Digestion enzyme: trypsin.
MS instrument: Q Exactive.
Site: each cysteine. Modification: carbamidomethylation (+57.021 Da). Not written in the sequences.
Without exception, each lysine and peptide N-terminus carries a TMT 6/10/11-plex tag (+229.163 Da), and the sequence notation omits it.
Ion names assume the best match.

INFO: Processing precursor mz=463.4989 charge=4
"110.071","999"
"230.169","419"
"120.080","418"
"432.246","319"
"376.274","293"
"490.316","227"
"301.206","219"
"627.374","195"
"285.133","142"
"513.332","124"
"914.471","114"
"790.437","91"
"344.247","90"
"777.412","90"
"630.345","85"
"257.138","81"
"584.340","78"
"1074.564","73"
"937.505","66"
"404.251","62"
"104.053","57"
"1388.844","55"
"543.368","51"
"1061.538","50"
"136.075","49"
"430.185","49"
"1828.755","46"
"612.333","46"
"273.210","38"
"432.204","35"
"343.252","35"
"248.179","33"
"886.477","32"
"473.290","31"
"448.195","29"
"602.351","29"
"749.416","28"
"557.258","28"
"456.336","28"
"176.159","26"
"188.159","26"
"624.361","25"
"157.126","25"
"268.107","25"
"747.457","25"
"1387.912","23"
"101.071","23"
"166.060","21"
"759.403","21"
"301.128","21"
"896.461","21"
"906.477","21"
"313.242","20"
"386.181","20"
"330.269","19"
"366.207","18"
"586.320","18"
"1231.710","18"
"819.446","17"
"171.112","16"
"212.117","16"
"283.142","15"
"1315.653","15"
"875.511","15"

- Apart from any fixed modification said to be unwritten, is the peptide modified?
  The answer is no.

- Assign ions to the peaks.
  376.274 is y1+, 490.316 is y2+, 627.374 is y3+, 790.437 is y4+, 937.505 is y5+, 1074.564 is y6+, 301.206 is b1+, 432.246 is b2+, 630.345 is b4+, 777.412 is b5+, 914.471 is b6+, 1061.538 is b7+, 473.290 is y2-NH3+, 612.333 is b4-H2O+, 759.403 is b5-H2O+, 896.461 is b6-H2O+, 273.210 is a1+, 404.251 is a2+, 602.351 is a4+, 749.416 is a5+, 886.477 is a6+, 257.138 is int(FH-CO), 285.133 is int(FH), 301.128 is int(YH), 386.181 is int(TFH), 432.204 is int(FHF), 448.195 is int(HFY), 104.053 is imm. M, 110.071 is imm. H, 120.080 is imm. F, 136.075 is imm. Y, 230.169 is tag ion

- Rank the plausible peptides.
    AMPTFHFYHNK (prob. 0.99)

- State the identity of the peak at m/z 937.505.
  The peak at m/z 937.505 comes from y5+, that is, the last 5 residues (FYHNK), charge 1+.